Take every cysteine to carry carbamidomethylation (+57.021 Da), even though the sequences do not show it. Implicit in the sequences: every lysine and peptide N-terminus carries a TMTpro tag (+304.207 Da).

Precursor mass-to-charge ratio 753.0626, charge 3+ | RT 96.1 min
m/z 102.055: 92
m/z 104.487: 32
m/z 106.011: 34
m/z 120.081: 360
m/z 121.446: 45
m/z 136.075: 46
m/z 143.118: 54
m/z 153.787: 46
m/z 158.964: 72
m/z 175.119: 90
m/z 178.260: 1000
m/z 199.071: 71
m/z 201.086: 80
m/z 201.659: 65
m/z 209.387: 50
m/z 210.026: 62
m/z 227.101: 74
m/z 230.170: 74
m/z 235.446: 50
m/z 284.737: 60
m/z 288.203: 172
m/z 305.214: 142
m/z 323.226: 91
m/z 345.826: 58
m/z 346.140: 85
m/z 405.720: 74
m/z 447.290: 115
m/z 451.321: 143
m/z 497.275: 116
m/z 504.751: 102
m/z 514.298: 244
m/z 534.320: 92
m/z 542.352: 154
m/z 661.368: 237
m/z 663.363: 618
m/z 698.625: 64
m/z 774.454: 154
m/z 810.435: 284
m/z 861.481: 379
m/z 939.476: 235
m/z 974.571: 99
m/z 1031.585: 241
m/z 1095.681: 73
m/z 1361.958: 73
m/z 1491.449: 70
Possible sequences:
#1 AASEFESAEGISLFPELR	high, 99%
Modifications: only the fixed ones
Chemical formula: C95[13C]7H158N22[15N]2O33
Calculated mass: 2256.1599 Da
Precursor error: +2.7 ppm
Backbone bonds with an ion: 13 of 17
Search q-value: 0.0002
Source protein: Calsyntenin-1 (Clstn1, Q9EPL2)
Residues: 666-683
Labelled peaks:
- 102.055: E immonium
- 120.081: F immonium
- 175.119: y1
- 201.086: int(AE)
- 227.101: int(PE)
- 288.203: y2
- 305.214: intact tag
- 447.290: b2
- 497.275: y4-NH3
- 514.298: y4
- 534.320: b3
- 661.368: y5
- 663.363: b4
- 774.454: y6
- 810.435: b5
- 861.481: y7
- 939.476: b6
- 974.571: y8
- 1031.585: y9

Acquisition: Organism(s): Mus musculus. The sample: material: heart. The digesting enzyme was trypsin. The instrument in this experiment was Orbitrap Fusion Lumos; ions were fragmented by HCD.